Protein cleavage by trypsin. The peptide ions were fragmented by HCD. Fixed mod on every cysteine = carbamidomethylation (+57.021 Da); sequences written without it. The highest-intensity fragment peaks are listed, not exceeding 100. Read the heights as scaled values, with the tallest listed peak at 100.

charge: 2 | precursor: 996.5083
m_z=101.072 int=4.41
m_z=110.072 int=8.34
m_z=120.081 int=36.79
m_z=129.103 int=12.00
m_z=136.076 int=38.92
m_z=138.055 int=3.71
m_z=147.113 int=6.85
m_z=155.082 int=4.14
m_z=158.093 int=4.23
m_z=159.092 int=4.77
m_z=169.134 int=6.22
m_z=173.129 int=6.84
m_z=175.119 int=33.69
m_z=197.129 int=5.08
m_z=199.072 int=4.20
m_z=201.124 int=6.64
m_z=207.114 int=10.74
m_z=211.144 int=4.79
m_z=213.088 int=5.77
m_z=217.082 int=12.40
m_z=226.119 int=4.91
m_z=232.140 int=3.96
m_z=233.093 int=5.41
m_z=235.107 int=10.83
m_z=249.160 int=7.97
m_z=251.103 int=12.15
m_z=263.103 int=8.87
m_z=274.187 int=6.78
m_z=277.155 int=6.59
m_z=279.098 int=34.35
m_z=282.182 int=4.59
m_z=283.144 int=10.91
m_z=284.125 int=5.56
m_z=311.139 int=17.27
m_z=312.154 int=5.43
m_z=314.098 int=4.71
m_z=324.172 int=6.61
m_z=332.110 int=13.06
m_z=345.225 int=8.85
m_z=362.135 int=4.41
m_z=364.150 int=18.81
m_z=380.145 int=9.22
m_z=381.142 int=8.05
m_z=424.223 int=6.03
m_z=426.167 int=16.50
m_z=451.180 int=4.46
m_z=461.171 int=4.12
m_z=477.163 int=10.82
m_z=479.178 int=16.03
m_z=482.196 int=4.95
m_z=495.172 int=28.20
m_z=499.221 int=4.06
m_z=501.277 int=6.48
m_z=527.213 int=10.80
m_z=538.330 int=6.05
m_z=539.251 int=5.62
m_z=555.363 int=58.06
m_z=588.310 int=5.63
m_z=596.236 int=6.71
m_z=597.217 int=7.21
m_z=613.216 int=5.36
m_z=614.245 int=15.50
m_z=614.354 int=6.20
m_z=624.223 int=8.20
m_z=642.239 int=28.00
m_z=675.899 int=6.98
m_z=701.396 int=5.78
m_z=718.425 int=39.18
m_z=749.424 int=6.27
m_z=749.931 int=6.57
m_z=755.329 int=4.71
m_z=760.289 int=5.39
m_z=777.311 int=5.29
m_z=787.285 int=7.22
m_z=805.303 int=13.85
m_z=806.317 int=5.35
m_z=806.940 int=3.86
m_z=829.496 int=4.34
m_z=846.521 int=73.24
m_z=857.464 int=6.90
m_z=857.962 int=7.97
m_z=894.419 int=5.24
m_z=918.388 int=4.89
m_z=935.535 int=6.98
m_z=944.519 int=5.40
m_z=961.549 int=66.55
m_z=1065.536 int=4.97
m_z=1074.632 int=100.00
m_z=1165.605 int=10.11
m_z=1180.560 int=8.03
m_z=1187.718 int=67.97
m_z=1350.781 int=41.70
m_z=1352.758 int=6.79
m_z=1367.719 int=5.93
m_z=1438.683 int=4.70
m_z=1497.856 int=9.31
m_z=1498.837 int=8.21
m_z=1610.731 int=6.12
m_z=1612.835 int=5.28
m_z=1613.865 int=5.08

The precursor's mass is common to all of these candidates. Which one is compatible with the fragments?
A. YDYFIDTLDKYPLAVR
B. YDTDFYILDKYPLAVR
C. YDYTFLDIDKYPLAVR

B

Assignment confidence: 99%
Fragment annotation: 120.081 Imm-F; 136.076 Imm-Y; 158.093 y1-NH3; 175.119 y1; 199.072 internal-DT-H2O; 211.144 internal-PL; 217.082 internal-DT; 235.107 internal-DF-CO; 249.160 internal-YI-CO; 251.103 a2; 263.103 internal-DF; 274.187 y2; 277.155 internal-YI; 279.098 b2; 282.182 internal-PLA; 283.144 internal-FY-CO; 311.139 internal-FY; 314.098 internal-DTD-H2O; 332.110 internal-DTD; 345.225 y3; 362.135 b3-H2O; 364.150 internal-TDF; 380.145 b3; 424.223 internal-FYI; 426.167 internal-DFY; 477.163 b4-H2O; 479.178 internal-DTDF; 495.172 b4; 527.213 internal-TDFY; 538.330 y5-NH3; 539.251 internal-DFYI; 555.363 y5; 614.245 a5; 642.239 b5; 675.899 y11^2+; 701.396 y6-NH3; 718.425 y6; 749.424 y12^2+; 749.931 y12^2+ iso1; 777.311 a6; 805.303 b6; 806.940 y13^2+; 829.496 y7-NH3; 846.521 y7; 857.464 y14^2+; 857.962 y14^2+ iso1; 918.388 b7; 944.519 y8-NH3; 961.549 y8; 1074.632 y9; 1187.718 y10; 1350.781 y11; 1497.856 y12